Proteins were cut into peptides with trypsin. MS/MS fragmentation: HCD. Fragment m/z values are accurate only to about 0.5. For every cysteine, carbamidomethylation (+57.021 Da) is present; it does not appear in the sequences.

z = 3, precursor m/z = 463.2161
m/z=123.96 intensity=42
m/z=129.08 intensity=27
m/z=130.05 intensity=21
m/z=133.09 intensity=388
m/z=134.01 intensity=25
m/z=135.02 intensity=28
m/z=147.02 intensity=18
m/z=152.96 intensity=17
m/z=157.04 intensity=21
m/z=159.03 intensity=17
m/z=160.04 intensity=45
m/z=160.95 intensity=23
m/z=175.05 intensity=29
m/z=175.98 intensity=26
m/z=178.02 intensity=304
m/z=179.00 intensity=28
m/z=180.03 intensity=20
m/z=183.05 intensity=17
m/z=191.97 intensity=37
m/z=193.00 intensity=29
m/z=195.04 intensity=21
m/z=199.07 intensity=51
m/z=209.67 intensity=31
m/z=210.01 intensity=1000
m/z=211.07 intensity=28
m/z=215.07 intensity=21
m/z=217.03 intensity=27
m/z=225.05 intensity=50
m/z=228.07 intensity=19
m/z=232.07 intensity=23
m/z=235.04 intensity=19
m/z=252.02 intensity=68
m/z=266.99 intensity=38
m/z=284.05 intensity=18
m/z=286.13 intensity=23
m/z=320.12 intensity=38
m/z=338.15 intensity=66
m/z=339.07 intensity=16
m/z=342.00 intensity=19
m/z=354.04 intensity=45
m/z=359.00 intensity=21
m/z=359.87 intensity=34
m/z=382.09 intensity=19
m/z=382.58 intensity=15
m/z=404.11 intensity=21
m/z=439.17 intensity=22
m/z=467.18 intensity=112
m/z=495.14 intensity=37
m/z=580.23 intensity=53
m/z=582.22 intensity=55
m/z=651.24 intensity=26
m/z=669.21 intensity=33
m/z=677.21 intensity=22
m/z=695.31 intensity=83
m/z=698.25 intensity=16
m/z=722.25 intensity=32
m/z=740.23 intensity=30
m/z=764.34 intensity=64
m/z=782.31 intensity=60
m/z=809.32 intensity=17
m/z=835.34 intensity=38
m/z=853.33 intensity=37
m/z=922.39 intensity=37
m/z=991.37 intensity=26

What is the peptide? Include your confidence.
ISHELDSASSEVN (near certain, 99%)

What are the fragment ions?
133.09: y1
467.18: b4
695.31: b6
338.15: b3
764.34: b7-H2O
782.31: b7
580.23: b5
320.12: b3-H2O
835.34: b8-H2O
853.33: b8
922.39: b9-H2O
232.07: y2
215.07: y2-NH3

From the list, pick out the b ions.
b3, b4, b5, b6, b7 and b8.

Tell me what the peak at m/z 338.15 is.
The ion b3 gives the peak at m/z 338.15; it corresponds to the first 3 residues (ISH), charge 1+.